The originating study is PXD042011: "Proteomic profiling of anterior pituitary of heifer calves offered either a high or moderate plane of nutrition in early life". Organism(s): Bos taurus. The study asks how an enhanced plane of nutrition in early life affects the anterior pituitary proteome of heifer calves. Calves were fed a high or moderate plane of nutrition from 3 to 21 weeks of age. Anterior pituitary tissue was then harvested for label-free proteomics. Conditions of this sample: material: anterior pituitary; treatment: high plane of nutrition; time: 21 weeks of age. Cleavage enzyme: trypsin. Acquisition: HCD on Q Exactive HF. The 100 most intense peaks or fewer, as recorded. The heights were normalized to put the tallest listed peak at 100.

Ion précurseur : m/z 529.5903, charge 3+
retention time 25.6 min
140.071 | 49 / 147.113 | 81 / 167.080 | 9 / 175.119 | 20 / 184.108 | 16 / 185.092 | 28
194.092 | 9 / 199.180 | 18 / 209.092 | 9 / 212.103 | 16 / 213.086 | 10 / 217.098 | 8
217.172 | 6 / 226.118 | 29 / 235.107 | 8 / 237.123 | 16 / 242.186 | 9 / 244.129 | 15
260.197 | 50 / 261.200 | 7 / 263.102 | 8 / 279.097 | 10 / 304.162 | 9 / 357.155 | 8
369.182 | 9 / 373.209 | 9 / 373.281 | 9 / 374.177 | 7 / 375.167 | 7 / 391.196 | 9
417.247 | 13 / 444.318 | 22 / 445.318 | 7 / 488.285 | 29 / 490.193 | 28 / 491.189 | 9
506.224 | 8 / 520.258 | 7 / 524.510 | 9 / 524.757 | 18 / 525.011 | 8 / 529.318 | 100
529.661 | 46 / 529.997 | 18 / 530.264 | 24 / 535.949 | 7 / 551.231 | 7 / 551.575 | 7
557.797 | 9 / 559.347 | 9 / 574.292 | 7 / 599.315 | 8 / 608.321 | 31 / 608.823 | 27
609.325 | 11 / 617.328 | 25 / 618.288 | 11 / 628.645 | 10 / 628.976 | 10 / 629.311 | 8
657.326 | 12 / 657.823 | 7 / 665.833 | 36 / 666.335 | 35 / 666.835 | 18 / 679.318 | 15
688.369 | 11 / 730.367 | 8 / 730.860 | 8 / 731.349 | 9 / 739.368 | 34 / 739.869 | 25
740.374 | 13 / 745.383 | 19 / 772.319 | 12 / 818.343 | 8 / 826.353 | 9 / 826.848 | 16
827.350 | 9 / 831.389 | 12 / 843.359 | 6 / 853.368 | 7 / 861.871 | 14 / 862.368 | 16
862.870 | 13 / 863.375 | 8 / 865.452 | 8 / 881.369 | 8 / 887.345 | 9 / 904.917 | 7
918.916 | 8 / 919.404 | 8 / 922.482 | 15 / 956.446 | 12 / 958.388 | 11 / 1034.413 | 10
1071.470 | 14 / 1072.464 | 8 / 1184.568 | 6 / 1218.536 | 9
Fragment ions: 175.119 -> y(1) | 304.162 -> y(2) | 417.247 -> y(3) | 488.285 -> y(4) | 617.328 -> y(5) | 688.369 -> y(6) | 745.383 -> y(7) | 679.318 -> b(7) | 599.315 -> y(5)-18
Match: [+57.0215]-VGGHAAEYGAEALER, 0.20 or VGGH[+57.0215]AAEYGAEALER, 0.10
Too few site-determining ions to place the modification firmly.
Neutral mass: 1585.749 Da